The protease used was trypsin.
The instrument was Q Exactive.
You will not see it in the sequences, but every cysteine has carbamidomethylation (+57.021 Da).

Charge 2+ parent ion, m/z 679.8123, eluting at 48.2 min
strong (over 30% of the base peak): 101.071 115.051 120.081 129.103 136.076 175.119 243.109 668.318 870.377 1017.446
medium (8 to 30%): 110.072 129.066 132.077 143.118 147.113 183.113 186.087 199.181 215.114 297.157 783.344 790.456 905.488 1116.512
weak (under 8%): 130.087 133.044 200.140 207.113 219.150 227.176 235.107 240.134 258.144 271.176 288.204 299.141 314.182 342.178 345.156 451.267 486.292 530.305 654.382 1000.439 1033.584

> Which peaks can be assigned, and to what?
y1 = 175.119, y2 = 288.204, y3 = 451.267, y5 = 668.318, y6 = 783.344, y7 = 870.377, y8 = 1017.446, y9 = 1116.512, b2 = 115.051, b3 = 243.109, b4 = 342.178, y2-NH3 = 271.176, a3 = 215.114, a4 = 314.182, int GQ = 186.087, int FS-CO = 207.113, int FS = 235.107, Q immonium = 101.071, F immonium = 120.081, C(cam) immonium = 133.044, Y immonium = 136.076

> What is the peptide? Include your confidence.
GGQVFSDGCYIR
Chance of being right: 0.99

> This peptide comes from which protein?
Cysteine-rich receptor-like protein kinase 3 (CRK3, Q9CAL2), residues 114 to 125 (not unique: other genes encoding it, 1).

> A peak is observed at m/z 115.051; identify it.
The peak at m/z 115.051 is b2: the first 2 residues (GG), charge 1+.

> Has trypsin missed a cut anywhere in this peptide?
No missed cleavages.